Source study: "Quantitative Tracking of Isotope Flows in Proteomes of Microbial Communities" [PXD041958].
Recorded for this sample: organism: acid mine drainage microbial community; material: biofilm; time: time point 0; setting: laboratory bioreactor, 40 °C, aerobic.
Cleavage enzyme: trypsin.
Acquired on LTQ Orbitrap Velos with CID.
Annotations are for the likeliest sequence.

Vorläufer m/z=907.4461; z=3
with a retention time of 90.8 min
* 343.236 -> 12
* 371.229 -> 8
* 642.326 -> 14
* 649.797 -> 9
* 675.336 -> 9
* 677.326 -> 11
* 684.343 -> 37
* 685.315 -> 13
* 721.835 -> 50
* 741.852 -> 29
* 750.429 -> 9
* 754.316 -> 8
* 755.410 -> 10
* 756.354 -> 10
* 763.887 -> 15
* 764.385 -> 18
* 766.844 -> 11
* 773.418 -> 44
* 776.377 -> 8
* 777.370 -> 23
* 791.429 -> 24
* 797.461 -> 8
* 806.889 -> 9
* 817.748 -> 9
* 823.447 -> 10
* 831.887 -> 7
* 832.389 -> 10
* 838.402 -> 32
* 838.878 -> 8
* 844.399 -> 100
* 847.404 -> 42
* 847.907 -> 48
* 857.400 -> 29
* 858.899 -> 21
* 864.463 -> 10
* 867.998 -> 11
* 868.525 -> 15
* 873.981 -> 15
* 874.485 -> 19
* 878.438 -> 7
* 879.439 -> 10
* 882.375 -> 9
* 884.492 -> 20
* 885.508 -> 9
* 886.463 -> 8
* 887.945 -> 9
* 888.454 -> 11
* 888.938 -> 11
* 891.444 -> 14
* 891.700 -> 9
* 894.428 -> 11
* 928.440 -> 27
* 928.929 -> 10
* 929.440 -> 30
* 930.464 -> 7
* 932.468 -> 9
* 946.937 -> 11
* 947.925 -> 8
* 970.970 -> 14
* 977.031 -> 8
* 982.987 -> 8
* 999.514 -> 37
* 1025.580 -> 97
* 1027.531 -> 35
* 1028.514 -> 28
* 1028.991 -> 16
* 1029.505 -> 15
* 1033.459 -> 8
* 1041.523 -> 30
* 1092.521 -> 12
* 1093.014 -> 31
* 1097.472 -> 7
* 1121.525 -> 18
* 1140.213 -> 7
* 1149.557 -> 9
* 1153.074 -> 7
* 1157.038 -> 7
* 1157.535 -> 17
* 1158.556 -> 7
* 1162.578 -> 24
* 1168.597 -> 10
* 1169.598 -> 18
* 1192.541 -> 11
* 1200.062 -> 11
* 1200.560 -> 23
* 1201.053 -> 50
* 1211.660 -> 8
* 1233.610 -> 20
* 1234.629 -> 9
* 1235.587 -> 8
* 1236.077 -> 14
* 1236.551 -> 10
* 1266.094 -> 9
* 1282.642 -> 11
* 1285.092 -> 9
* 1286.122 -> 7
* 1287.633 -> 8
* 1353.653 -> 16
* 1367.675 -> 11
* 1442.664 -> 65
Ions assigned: y6 at 756.354 | y7 at 857.400 | y8 at 928.440 | y9 at 1041.523 | y11 at 1169.598 | y13 at 1367.675 | y13^2+ at 684.343 | y14^2+ at 741.852 | y16^2+ at 847.404 | y17^2+ at 928.929 | b3 at 343.236 | b6 at 750.429 | b7 at 864.463 | b8 at 1027.531 | b11 at 1353.653 | b11^2+ at 677.326 | b13^2+ at 776.377 | b17^2+ at 932.468 | b18^2+ at 982.987 | b21^2+ at 1149.557 | b23^2+ at 1287.633 | y13-H2O^2+ at 675.336 | y16-H2O^2+ at 838.402 | y16-NH3^2+ at 838.878 | b15-NH3^2+ at 831.887 | b16-H2O^2+ at 887.945 | b15-NH3^2+ 13C at 832.389 | y16^2+ 13C at 847.907 | b16-H2O^2+ 13C at 888.454 | y8 13C at 929.440
Assignment: TKIM[+15.9949]FLNYPNN[+0.9840]PTGALATDAFFEK (70%) / TKIM[+15.9949]FLNYPN[+0.9840]NPTGALATDAFFEK (25%)
Same sequence; the site is what is uncertain.